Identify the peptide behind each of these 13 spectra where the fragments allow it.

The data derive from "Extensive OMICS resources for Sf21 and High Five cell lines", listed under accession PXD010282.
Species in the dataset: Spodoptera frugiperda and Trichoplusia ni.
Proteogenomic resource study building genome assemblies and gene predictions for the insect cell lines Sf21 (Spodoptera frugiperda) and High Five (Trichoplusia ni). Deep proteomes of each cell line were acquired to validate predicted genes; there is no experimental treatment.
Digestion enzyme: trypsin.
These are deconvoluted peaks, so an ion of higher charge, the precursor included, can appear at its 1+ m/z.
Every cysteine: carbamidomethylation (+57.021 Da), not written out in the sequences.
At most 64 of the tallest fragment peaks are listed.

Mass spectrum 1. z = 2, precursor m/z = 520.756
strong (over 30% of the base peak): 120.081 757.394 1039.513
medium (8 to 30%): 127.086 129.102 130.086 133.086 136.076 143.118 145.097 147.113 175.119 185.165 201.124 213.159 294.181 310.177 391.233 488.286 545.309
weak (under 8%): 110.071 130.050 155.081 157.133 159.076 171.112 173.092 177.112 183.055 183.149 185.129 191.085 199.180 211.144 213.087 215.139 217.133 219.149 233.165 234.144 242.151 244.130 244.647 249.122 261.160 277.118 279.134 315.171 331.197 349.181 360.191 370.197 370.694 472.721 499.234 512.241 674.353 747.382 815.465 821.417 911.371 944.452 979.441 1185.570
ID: no confident match

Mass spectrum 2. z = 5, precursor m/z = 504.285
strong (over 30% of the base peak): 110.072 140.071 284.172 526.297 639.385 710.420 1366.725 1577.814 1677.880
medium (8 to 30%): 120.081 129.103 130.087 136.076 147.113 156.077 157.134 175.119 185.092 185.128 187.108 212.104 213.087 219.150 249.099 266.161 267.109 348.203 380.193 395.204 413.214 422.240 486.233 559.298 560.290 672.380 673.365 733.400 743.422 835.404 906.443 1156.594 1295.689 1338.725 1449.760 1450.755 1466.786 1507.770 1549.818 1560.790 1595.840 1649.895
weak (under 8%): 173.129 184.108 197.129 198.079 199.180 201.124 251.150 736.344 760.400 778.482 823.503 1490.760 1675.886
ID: QTPLHLAVLNNHEGAVLAIIEHK
Confidence in the match: strong
Matched intensity: 63%
Marked peaks: {"110.072": "imm H", "129.103": "y1-H2O", "130.087": "y1-NH3", "147.113": "y1", "157.134": "int LA-CO", "185.128": "int LA", "212.104": "b2-H2O", "213.087": "b2-NH3", "249.099": "int HE-H2O", "251.150": "int LH", "266.161": "y2-H2O", "267.109": "int HE", "284.172": "y2", "348.203": "int PLH", "380.193": "int IEH", "395.204": "y3-H2O", "413.214": "y3", "422.240": "b4-H2O", "526.297": "y4", "559.298": "b5-H2O", "639.385": "y5", "672.380": "b6-H2O", "673.365": "b6-NH3", "710.420": "y6", "743.422": "b7-H2O", "823.503": "y7", "1338.725": "b12", "1449.760": "b13-H2O", "1450.755": "b13-NH3", "1507.770": "b14-NH3", "1577.814": "b15-H2O", "1595.840": "b15", "1677.880": "b16-NH3"}

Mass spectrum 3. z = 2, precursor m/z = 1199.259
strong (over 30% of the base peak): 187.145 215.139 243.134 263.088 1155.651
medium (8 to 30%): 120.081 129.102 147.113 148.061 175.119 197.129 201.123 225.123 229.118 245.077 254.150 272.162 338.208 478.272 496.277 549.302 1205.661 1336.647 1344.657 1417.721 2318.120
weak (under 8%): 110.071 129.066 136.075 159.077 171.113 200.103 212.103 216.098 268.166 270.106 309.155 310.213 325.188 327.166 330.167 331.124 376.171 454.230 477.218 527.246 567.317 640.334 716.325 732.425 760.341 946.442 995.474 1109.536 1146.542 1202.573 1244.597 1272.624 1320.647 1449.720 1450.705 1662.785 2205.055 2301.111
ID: unknown

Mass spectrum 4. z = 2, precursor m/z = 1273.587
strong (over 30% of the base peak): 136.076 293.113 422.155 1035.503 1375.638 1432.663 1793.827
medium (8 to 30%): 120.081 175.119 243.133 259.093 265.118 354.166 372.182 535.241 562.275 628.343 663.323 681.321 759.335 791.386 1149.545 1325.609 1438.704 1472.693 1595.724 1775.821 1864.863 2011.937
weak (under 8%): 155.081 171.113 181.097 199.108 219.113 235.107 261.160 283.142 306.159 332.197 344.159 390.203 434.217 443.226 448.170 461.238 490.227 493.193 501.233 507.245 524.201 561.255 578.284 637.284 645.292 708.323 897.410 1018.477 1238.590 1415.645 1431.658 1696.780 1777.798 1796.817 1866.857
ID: YEELFAPTYGPENPFQTQQMR
Confidence in the match: very strong
Matched intensity: 78%
Marked peaks: {"120.081": "imm F", "136.076": "imm Y", "155.081": "int GP", "171.113": "int PT-CO", "175.119": "y1", "181.097": "int PT-H2O", "199.108": "int PT", "219.113": "int FA", "243.133": "int EL", "259.093": "int EE", "261.160": "int LF", "265.118": "a2", "293.113": "b2", "306.159": "y2", "332.197": "int LFA", "390.203": "int ELF", "422.155": "b3", "434.217": "y3", "461.238": "int ELFA", "507.245": "a4", "535.241": "b4", "562.275": "y4", "645.292": "int PTYGPE", "663.323": "y5", "708.323": "y12-NH3 2+", "791.386": "y6", "897.410": "y15 2+", "1018.477": "y8-NH3", "1035.503": "y8", "1149.545": "y9", "1375.638": "y11", "1415.645": "y12-NH3", "1432.663": "y12", "1595.724": "y13", "1696.780": "y14", "1775.821": "y15-H2O", "1793.827": "y15", "1864.863": "y16", "2011.937": "y17"}

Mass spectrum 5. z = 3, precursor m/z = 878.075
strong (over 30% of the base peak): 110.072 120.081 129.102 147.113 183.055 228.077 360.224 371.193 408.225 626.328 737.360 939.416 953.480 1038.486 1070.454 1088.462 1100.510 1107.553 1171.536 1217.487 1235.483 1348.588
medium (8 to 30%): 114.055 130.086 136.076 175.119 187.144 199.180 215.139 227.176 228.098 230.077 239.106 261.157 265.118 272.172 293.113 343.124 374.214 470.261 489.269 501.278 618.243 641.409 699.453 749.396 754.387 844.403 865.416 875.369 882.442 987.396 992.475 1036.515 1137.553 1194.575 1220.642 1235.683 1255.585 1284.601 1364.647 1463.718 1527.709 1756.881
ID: (+42.01)-ANDPERFDTM(+15.99)LLAM(+15.99)AQQHEGGVK
Confidence in the match: very strong
Matched intensity: 52%
Marked peaks: {"110.072": "imm H", "114.055": "b1", "120.081": "imm F", "129.102": "y1-H2O", "130.086": "y1-NH3", "147.113": "y1", "199.180": "int LL-CO", "227.176": "int LL", "228.098": "b2", "230.077": "int ND", "343.124": "b3", "360.224": "y4", "489.269": "y5", "618.243": "b10 2+", "626.328": "y6", "737.360": "y7-NH3", "754.387": "y7", "865.416": "y8-NH3", "882.442": "y8", "953.480": "y9", "1036.515": "y10-CH4SO", "1070.454": "b9-H2O", "1088.462": "b9", "1100.510": "y10", "1107.553": "y11-CH4SO", "1171.536": "y11", "1217.487": "b10-H2O", "1220.642": "y12-CH4SO", "1235.483": "b10", "1348.588": "b11", "1527.709": "y14-NH3"}

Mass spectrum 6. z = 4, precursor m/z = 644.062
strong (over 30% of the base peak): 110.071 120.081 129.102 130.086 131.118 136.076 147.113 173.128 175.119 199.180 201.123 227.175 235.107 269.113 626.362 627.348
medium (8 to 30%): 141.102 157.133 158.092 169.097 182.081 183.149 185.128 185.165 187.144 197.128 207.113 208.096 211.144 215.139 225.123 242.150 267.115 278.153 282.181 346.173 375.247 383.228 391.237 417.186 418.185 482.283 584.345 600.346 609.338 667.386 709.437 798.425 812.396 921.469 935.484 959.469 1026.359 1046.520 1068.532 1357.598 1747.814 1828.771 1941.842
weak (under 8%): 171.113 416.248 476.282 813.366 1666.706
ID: LQGDANNLHGFEVDQHMYLLMK
Confidence in the match: strong
Matched intensity: 35% | Source protein: DNA-directed RNA polymerases I, II, and III subunit RPABC3 (LOC118278587, A0A9R0DHL3) | Protein positions: 125-146
Marked peaks: {"110.071": "imm H", "120.081": "imm F", "129.102": "y1-H2O", "130.086": "y1-NH3", "136.076": "imm Y", "147.113": "y1", "225.123": "b2-NH3", "242.150": "b2", "278.153": "y2", "391.237": "y3", "667.386": "y5", "798.425": "y6", "935.484": "y7", "1046.520": "y8-NH3", "1747.814": "y14"}

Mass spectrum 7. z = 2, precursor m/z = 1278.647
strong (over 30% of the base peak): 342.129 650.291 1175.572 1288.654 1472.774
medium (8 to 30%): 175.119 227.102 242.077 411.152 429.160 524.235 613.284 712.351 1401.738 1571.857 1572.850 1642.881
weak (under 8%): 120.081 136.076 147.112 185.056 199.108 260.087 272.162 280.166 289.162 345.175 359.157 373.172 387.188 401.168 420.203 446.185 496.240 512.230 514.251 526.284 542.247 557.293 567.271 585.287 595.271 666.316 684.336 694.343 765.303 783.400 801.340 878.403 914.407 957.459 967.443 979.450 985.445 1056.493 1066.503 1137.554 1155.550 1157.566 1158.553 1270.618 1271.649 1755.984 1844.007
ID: DSGLPEDSLAVAILPVTLDTEMNR
Confidence in the match: very strong
Matched intensity: 84%
Marked peaks: {"175.119": "y1", "185.056": "b2-H2O", "199.108": "int PE-CO", "227.102": "int PE", "242.077": "b3-H2O", "260.087": "b3", "272.162": "int SLA", "289.162": "y2", "342.129": "int PED", "345.175": "a4", "373.172": "b4", "387.188": "int DSLA", "420.203": "y3", "429.160": "int PEDS", "526.284": "int PVTLD", "542.247": "int PEDSL", "613.284": "int PEDSLA", "650.291": "y5", "878.403": "y7", "914.407": "b9", "967.443": "b10-H2O", "979.450": "y8", "985.445": "b10", "1066.503": "b11-H2O", "1155.550": "b12", "1157.566": "y10-H2O", "1158.553": "y10-NH3", "1175.572": "y10", "1288.654": "y11", "1401.738": "y12", "1472.774": "y13", "1571.857": "y14", "1572.850": "y14 iso1", "1642.881": "y15"}

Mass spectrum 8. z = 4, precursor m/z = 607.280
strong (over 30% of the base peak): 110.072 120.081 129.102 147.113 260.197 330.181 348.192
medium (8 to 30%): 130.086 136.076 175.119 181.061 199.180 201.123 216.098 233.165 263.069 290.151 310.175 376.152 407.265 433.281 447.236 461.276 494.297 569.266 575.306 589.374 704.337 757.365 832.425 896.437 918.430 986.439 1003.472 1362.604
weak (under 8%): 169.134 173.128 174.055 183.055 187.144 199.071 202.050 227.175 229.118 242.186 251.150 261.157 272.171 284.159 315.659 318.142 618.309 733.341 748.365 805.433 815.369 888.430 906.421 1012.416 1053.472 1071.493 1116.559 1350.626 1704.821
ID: SQM(+15.99)DIMSHLHAAQQQEQHYK
Confidence in the match: moderate
Runners-up: SQMDIM(+15.99)SHLHAAQQQEQHYK (very weak)
Marked peaks for the first candidate: {"110.072": "imm H", "129.102": "y1-H2O", "130.086": "y1-NH3", "136.076": "imm Y", "147.113": "y1", "199.071": "b2-NH3", "216.098": "b2", "310.175": "y2", "376.152": "int M(+15.99)DI", "447.236": "y3", "704.337": "y5", "815.369": "y6-NH3", "918.430": "y15 2+", "1071.493": "y8-NH3", "1350.626": "y11-NH3", "1704.821": "y14"}

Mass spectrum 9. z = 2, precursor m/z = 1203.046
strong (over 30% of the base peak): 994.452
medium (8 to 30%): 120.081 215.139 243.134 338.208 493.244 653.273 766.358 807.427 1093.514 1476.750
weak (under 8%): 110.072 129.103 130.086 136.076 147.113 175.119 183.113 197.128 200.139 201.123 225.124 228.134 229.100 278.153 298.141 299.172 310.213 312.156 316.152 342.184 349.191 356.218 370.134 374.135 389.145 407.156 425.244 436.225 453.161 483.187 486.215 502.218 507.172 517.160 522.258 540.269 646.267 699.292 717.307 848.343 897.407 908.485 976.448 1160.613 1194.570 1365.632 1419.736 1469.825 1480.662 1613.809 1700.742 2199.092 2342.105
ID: ELLSDFGYDGNTVPMICGSAMK
Confidence in the match: very strong
Matched intensity: 71%
Marked peaks: {"120.081": "imm F", "129.103": "y1-H2O", "130.086": "y1-NH3", "136.076": "imm Y", "147.113": "y1", "183.113": "int LS-H2O", "197.128": "int VP", "201.123": "int LS", "215.139": "a2", "225.124": "b2-H2O", "229.100": "int PM", "243.134": "b2", "278.153": "y2", "298.141": "int LSD-H2O", "316.152": "int LSD", "338.208": "b3-H2O", "342.184": "int PMI", "349.191": "y3", "356.218": "b3", "407.156": "int SDFG", "425.244": "b4-H2O", "436.225": "y4", "483.187": "int DFGY", "493.244": "y5", "502.218": "int PMIC", "540.269": "b5-H2O", "646.267": "int PMICGS", "653.273": "y6", "766.358": "y7", "897.407": "y8", "976.448": "y9-H2O", "994.452": "y9", "1093.514": "y10", "1194.570": "y11", "1365.632": "y13", "1480.662": "y14", "1700.742": "y16"}

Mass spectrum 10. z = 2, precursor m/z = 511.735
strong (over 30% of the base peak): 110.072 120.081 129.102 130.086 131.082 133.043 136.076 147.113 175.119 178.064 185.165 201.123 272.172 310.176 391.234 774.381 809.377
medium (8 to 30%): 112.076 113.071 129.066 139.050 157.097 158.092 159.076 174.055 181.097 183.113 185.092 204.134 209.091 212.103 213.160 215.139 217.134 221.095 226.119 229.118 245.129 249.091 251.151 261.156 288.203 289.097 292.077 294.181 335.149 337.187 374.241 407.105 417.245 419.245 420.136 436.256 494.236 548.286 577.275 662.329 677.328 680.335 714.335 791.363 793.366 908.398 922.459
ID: M(+15.99)TPEEMLR
Confidence in the match: strong
Matched intensity: 15%
Marked peaks: {"158.092": "y1-NH3", "175.119": "y1", "185.092": "b2-CH4SO", "221.095": "a2", "249.091": "b2", "288.203": "y2", "419.245": "y3", "548.286": "y4", "677.328": "y5", "774.381": "y6"}

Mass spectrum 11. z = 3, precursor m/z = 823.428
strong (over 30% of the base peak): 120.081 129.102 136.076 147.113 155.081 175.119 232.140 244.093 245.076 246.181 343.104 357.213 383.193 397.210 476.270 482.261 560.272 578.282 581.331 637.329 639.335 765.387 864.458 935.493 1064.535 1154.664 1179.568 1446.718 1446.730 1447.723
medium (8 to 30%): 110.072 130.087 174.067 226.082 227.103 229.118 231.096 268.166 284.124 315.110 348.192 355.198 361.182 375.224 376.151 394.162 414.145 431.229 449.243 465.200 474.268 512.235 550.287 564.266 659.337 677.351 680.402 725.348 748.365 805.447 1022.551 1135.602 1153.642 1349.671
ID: ENVPEGVVVVPGLDEAVQYIEGR
Confidence in the match: very strong
Matched intensity: 45%
Marked peaks: {"136.076": "imm Y", "175.119": "y1", "226.082": "b2-H2O", "232.140": "y2", "244.093": "b2", "268.166": "int PGL", "284.124": "int PEG", "361.182": "y3", "383.193": "y6 2+", "474.268": "y4", "482.261": "int PEGVV", "512.235": "int PGLDE", "581.331": "int PEGVVV", "637.329": "y5", "725.348": "b7", "748.365": "y6-NH3", "765.387": "y6", "864.458": "y7", "935.493": "y8", "1022.551": "b10", "1064.535": "y9", "1179.568": "y10", "1349.671": "y12", "1446.718": "y13", "1447.723": "y13 iso1"}

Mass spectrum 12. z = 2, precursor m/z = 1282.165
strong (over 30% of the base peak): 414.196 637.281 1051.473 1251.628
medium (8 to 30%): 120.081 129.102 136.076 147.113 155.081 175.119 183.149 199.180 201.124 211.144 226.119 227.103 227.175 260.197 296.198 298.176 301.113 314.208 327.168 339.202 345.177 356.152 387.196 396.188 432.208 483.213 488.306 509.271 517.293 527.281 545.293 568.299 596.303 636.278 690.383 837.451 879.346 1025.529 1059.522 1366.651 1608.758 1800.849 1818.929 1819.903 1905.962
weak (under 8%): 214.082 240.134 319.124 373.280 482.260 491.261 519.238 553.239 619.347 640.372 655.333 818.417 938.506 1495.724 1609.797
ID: LLSSGSISPILEDPESTFAMDILK
Confidence in the match: very strong
Matched intensity: 41%
Marked peaks: {"120.081": "imm F", "129.102": "y1-H2O", "147.113": "y1", "199.180": "a2", "227.175": "b2", "260.197": "y2", "296.198": "b3-H2O", "298.176": "int ISP", "314.208": "b3", "319.124": "int SSGS", "345.177": "int LSSG", "373.280": "y3", "488.306": "y4", "527.281": "b6-H2O", "545.293": "b6", "568.299": "int PILED", "619.347": "y5", "640.372": "b7-H2O", "690.383": "y6", "837.451": "y7", "938.506": "y8", "1025.529": "y9", "1251.628": "y11", "1366.651": "y12", "1608.758": "y14", "1818.929": "y16", "1905.962": "y17"}

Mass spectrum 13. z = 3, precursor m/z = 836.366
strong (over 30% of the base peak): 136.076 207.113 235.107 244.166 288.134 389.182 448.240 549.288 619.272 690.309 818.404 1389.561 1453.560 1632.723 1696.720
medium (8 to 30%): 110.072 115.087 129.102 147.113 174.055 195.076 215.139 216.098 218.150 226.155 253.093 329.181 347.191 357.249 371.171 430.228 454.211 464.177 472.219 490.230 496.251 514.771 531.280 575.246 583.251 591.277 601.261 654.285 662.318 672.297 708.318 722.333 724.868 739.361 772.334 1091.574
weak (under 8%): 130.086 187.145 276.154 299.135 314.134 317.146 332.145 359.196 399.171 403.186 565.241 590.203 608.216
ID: YAITSQM(+15.99)PPGM(+15.99)GHSDCFVHDPK
Confidence in the match: strong
Matched intensity: 33%
Marked peaks: {"110.072": "imm H", "129.102": "y1-H2O", "130.086": "y1-NH3", "136.076": "imm Y", "147.113": "y1", "207.113": "a2", "226.155": "y2-H2O", "235.107": "b2", "244.166": "y2", "299.135": "int TSQ-H2O", "317.146": "int TSQ", "359.196": "y3", "399.171": "int M(+15.99)PPG", "430.228": "int ITSQ", "496.251": "y4", "1632.723": "y15-CH4SO", "1696.720": "y15"}